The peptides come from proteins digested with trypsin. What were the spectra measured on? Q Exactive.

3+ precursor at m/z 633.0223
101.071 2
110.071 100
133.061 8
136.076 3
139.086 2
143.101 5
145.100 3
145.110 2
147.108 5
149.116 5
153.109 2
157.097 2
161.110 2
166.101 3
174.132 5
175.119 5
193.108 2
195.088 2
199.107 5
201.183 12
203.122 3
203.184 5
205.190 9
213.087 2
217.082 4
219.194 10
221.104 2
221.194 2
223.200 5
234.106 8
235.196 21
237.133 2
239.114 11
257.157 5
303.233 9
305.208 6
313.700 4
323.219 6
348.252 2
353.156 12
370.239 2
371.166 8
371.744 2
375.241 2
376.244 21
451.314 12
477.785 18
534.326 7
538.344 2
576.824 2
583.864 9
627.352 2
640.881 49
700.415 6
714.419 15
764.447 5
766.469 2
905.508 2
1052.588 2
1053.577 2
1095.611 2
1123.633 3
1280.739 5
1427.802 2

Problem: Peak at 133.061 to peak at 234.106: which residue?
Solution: That is a gap of 101.045, so it matches threonine (T) (residue mass 101.048).

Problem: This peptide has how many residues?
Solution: Its length is 14 residues.

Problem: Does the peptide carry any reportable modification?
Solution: Yes, the peptide is modified: an iTRAQ 8-plex tag on the N-terminus.

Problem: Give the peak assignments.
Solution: [(133.06, "y1"), (234.11, "y2"), (371.17, "y3"), (376.24, "b1"), (371.74, "b4^2"), (477.79, "b6^2"), (534.33, "b7^2"), (583.86, "b8^2"), (1280.74, "b9"), (640.88, "b9^2"), (1427.80, "b10"), (714.42, "b10^2"), (217.08, "y2-NH3"), (353.16, "y3-H2O"), (348.25, "a1"), (627.35, "p-NH3^3"), (213.09, "int(PD)"), (221.10, "int(HT-H2O)"), (237.13, "int(VH)"), (239.11, "int(HT)"), (110.07, "imm. H"), (305.21, "cleaved tag")]

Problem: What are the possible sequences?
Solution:
* [iTRAQ8plex]-APIRPDIVNFVHTN: very high, 99%

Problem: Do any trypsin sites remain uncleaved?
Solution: Missed cleavages: none.

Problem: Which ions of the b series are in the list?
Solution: b1, b4, b6, b7, b8, b9 and b10.